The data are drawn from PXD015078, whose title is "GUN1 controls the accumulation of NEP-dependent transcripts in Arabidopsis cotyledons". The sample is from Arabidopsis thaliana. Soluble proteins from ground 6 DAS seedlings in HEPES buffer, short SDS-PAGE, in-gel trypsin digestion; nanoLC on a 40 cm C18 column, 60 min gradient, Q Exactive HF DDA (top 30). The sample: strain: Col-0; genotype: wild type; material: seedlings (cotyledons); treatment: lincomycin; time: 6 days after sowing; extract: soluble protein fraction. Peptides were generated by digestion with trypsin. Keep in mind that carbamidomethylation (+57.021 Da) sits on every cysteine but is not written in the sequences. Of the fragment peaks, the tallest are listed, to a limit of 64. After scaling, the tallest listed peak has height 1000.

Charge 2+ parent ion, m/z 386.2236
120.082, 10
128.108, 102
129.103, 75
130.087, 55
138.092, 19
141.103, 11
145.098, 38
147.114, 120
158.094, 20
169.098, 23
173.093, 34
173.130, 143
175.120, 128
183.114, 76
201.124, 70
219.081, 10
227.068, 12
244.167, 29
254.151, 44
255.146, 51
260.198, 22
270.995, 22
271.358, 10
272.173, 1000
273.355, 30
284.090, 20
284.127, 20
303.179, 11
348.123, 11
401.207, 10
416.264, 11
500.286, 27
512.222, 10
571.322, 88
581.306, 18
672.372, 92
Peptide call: VTALDPR (confident, 99%)
Chemical formula: C33H58N10O11 | Monoisotopic mass: 770.4287 Da | Mass error: +5.2 ppm | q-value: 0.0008
Peak assignments:
120.082, 10 = unassigned
128.108, 102 = unassigned
129.103, 75 = unassigned
130.087, 55 = unassigned
138.092, 19 = unassigned
141.103, 11 = unassigned
145.098, 38 = int(TA-CO)
147.114, 120 = unassigned
158.094, 20 = y1-NH3
169.098, 23 = unassigned
173.093, 34 = int(TA)
173.130, 143 = a2
175.120, 128 = y1
183.114, 76 = b2-H2O
201.124, 70 = b2
219.081, 10 = unassigned
227.068, 12 = unassigned
244.167, 29 = a3
254.151, 44 = b3-H2O
255.146, 51 = y2-NH3
260.198, 22 = unassigned
270.995, 22 = unassigned
271.358, 10 = unassigned
272.173, 1000 = y2
273.355, 30 = unassigned
284.090, 20 = unassigned
284.127, 20 = unassigned
303.179, 11 = unassigned
348.123, 11 = unassigned
401.207, 10 = int(TALD)
416.264, 11 = unassigned
500.286, 27 = y4
512.222, 10 = unassigned
571.322, 88 = y5
581.306, 18 = unassigned
672.372, 92 = y6